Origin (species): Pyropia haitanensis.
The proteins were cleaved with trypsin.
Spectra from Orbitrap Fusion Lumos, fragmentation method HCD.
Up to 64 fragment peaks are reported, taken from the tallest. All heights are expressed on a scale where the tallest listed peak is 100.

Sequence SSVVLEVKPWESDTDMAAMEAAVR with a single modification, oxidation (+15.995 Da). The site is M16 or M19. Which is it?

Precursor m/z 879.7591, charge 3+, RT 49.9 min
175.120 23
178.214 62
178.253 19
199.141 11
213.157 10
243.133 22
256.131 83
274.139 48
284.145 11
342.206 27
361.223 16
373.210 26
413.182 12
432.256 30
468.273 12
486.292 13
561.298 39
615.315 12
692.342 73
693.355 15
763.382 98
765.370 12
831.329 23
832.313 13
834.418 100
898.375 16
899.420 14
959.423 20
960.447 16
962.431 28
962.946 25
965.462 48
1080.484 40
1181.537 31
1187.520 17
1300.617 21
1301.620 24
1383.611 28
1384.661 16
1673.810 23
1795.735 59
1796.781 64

M19 fits y(6) at 692.342, y(7) at 763.382 and y(8) at 834.418; the alternative, M16, fails to. SSVVLEVKPWESDTDMAAM(+15.99)EAAVR, modified at M19.

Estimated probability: 99%
Labelled peaks:
y(1) 175.120
LE internal 243.133
b(3)-H2O 256.131
b(3) 274.139
VLE internal 342.206
b(4) 373.210
PWE internal 413.182
b(5)-H2O 468.273
b(5) 486.292
y(6) 692.342
y(7) 763.382
y(8) 834.418
y(16)++ 898.375
y(17)++ 962.431
y(9) 965.462
y(10) 1080.484
y(11) 1181.537
y(13) 1383.611
y(16) 1795.735